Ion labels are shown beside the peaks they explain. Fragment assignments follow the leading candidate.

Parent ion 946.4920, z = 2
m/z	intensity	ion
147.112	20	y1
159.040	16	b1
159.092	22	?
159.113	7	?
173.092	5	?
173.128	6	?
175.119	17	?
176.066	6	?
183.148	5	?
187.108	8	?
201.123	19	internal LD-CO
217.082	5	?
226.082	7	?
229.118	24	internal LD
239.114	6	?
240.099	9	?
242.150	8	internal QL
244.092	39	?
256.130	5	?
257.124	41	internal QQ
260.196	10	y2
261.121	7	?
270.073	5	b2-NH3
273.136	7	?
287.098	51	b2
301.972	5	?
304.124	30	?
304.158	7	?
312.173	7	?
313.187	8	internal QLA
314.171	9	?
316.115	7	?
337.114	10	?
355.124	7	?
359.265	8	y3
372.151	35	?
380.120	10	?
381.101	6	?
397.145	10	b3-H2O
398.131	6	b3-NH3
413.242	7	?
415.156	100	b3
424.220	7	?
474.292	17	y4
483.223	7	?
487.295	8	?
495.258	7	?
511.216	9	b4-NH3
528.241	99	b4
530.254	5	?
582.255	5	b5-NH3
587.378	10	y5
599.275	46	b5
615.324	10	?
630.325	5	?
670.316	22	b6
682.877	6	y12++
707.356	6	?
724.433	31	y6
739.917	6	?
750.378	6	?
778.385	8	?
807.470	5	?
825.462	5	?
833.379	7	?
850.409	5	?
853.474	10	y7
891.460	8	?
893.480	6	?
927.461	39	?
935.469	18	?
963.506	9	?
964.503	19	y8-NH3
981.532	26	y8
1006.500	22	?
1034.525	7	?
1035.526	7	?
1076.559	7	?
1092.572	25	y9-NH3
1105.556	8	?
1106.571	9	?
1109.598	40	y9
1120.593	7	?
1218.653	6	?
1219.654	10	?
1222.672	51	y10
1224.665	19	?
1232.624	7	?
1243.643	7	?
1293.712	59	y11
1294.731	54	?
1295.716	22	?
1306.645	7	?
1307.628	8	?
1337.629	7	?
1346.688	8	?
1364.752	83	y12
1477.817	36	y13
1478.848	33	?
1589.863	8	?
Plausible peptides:
  (carb)-DQQLAALQQEHLDVIK	probable, 90%
Mods: carbamylation on the N-terminus | Calculated monoisotopic mass: 1890.9799 Da | Error: -5.5 ppm | Share of listed intensity explained: 55% | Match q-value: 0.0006 | Protein: Golgin A3 (Golga3, D3ZLD5) | Protein's organism: Rattus norvegicus | Measured neutral mass: 1890.969 Da | Residues whose order the peaks leave open: none

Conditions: Species of origin: Rattus norvegicus. Digestion enzyme: trypsin. Spectra were acquired by HCD fragmentation; the instrument was Q Exactive.